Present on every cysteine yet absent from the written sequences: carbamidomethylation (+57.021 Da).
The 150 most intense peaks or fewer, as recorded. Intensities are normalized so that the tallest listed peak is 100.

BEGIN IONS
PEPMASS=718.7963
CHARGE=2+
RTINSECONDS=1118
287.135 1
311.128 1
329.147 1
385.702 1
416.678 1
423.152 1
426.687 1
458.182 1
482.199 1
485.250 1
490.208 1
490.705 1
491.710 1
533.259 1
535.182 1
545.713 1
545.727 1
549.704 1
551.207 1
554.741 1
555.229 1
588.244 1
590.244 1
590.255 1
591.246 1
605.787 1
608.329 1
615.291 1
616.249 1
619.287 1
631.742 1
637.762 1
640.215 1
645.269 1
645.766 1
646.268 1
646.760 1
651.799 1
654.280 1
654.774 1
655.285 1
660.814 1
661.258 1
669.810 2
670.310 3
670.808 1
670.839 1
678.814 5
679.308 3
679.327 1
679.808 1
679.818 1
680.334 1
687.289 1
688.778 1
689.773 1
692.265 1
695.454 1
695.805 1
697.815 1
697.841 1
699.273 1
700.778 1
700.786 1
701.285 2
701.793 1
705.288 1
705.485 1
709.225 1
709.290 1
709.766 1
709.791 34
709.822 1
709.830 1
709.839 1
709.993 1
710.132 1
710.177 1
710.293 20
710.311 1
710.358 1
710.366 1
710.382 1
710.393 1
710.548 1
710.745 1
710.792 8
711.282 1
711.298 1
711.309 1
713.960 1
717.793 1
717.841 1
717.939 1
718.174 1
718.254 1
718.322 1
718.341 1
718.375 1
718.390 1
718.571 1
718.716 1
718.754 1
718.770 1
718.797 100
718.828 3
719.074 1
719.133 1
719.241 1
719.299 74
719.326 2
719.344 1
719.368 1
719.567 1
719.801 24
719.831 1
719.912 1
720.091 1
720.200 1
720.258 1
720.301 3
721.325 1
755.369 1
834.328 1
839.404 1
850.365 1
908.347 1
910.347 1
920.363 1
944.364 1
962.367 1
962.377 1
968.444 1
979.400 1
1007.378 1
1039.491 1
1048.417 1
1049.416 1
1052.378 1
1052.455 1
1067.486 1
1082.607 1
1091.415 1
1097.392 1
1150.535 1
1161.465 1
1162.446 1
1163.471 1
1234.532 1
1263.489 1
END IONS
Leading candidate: EQAEEERY[+79.9663]FR 0.99
PTMs: phosphorylation on Y8; Formula: C58H86N17O24P; Theoretical neutral mass: 1435.5769 Da; Precursor neutral mass: 1435.578 Da; Order taken from the database: R7-F9
Peaks accounted for:
329.147 → b3
416.678 → y5-H2O^2
458.182 → b4
490.208 → y6^2
490.705 → y6^2 iso1
545.713 → y7-H2O^2
549.704 → b8-NH3^2
590.244 → y8^2
631.742 → b9^2
645.269 → y9-H2O^2
645.766 → y9-H2O^2 iso1
646.268 → y9-H2O^2 iso2
654.280 → y9^2
669.810 → prec-H3PO4^2
670.310 → prec-H3PO4^2 iso1
670.808 → prec-H3PO4^2 iso2
709.791 → prec-H2O^2
718.797 → prec^2
721.325 → y4
850.365 → y5
962.377 → y6-NH3
979.400 → y6
1091.415 → y7-NH3
1097.392 → b8-H2O
1161.465 → y8-H2O
1162.446 → y8-NH3

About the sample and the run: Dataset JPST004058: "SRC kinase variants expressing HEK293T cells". The sample was obtained from Homo sapiens. Sample details: strain: HEK293T; material: cell lysate; extract: TiO2 phosphopeptide enrichment. The enzyme used for digestion was trypsin.